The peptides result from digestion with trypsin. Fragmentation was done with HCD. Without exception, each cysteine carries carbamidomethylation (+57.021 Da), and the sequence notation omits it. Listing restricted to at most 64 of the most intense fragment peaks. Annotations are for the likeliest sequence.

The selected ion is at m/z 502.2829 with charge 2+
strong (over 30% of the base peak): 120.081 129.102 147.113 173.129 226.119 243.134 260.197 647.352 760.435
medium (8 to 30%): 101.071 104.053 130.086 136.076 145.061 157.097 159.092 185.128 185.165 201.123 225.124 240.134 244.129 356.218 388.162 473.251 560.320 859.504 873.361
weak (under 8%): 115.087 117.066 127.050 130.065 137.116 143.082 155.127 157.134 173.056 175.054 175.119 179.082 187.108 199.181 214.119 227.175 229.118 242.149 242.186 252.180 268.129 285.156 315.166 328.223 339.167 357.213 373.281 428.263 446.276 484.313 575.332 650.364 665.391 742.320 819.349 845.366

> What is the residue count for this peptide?
Residue count: 8.

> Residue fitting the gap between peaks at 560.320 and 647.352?
Measured gap 87.032 versus residue mass 87.032: a match to serine (S).

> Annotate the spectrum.
760.435 is y6 | 647.352 is y5 | 226.119 is b2-H2O | 173.129 is int. IS-CO | 260.197 is y2 | 147.113 is y1 | 129.102 is y1-H2O | 145.061 is b1 | 201.123 is int. IS | 859.504 is y7 | 244.129 is b2 | 388.162 is int. SNW | 130.086 is y1-NH3 | 159.092 is Imm-W | 560.320 is y4 | 446.276 is y3 | 357.213 is b3 | 242.186 is y2-H2O | 428.263 is y3-H2O | 315.166 is int. ISN | 117.066 is a1

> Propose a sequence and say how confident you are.
(carb)-TVISNWIK, probability 99%

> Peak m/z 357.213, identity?
It is b3 at m/z 357.213: the first 3 residues (TVI), charge 1+.

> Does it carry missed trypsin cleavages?
There are none.

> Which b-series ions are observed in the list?
b1, b2 and b3.